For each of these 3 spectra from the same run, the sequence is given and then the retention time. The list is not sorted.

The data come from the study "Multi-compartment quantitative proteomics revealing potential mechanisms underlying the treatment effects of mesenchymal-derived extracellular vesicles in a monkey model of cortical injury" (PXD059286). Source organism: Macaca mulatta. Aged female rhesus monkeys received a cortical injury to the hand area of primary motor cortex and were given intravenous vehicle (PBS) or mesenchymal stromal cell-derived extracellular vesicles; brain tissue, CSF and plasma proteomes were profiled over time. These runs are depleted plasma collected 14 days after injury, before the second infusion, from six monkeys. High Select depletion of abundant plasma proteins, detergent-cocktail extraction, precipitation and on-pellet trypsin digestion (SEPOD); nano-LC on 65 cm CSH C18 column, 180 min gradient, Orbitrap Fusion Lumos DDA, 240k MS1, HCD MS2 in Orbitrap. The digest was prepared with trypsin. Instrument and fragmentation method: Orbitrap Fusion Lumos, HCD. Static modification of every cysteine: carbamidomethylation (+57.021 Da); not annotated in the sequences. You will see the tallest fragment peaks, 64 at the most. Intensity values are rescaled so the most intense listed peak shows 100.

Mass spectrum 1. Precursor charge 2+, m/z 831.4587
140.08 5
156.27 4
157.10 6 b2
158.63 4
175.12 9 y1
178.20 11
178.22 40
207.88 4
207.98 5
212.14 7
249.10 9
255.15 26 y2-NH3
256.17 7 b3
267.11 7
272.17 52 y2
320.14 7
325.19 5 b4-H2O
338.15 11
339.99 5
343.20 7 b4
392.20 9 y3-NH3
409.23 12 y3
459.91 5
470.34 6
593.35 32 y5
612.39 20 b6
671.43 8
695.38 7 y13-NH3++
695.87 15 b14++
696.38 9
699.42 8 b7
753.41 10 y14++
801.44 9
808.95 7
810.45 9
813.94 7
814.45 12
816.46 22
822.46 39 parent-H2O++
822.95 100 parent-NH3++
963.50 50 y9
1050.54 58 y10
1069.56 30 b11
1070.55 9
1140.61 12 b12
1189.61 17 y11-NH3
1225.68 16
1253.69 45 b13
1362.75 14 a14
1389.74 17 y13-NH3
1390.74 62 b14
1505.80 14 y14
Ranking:
1) GVVSLRSPSGEALHPR (very strong)
Eluted at 71.8 min

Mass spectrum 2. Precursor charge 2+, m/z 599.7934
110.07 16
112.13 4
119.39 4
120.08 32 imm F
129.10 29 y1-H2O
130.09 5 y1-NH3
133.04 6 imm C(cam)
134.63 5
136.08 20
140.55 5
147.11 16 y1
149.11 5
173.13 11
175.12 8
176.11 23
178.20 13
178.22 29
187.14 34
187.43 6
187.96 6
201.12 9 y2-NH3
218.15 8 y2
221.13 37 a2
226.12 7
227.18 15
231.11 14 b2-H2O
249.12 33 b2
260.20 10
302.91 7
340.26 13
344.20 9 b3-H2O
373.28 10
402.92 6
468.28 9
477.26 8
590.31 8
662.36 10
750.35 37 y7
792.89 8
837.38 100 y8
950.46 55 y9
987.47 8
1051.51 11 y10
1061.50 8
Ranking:
1) FTISGTDCVAK (very strong)
Eluted at 49.7 min

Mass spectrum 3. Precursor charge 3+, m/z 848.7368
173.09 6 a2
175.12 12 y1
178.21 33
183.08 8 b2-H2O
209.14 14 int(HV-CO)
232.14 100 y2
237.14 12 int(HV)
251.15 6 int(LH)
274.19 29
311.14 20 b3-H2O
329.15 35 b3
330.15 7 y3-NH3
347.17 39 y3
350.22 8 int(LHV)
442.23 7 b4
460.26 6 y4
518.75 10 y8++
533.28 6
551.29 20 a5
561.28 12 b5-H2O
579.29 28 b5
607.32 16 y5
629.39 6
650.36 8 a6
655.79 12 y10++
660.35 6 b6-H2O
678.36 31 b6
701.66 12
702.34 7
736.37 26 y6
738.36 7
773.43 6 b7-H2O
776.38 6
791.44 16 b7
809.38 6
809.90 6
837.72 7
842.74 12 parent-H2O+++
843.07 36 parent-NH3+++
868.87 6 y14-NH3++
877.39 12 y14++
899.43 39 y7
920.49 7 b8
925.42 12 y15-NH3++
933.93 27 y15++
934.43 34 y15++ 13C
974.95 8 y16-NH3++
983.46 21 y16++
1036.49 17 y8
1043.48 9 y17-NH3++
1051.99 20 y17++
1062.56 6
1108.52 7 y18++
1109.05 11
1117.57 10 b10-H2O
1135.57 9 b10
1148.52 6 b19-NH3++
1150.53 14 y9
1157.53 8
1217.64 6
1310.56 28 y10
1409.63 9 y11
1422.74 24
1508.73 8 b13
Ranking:
1) EAQLHVIENTVCNHYEFLN(deam)GR (very strong)
Eluted at 86.4 min